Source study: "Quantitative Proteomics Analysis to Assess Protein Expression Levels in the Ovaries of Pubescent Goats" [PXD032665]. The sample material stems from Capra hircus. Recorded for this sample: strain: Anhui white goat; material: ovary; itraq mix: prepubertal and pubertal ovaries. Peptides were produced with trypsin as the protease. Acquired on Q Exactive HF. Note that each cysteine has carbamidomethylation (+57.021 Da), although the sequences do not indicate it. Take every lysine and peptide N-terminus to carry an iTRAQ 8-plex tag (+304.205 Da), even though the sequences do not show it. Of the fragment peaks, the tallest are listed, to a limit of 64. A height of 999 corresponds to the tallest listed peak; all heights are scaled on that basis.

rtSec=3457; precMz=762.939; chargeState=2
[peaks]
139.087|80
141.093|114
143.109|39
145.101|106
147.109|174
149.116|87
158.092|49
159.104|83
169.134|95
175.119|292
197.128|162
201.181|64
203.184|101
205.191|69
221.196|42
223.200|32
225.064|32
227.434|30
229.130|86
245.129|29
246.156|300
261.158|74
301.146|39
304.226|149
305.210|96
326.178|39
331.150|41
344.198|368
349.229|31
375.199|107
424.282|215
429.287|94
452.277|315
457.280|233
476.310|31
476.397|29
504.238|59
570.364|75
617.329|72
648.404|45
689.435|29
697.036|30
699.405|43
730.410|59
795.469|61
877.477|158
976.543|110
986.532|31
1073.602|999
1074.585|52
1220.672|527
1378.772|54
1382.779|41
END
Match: FPVFLIEEAR
Estimated confidence: 99%
Modified residues: only the fixed ones
Theoretical neutral mass: 1523.8655 Da
Intensity explained: 62%
Bonds covered: 9 of 9
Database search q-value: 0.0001
Measured neutral mass: 1523.863 Da
Ion assignments: 158.092 = y1-NH3, 169.134 = int PV-CO, 175.119 = y1, 197.128 = int PV, 229.130 = y2-NH3, 246.156 = y2, 261.158 = int FL, 344.198 = int PVF, 375.199 = y3, 424.282 = a1, 452.277 = b1, 457.280 = int PVFL, 504.238 = y4, 570.364 = int PVFLI, 617.329 = y5, 648.404 = b3, 699.405 = int PVFLIE, 730.410 = y6, 795.469 = b4, 877.477 = y7, 976.543 = y8, 1073.602 = y9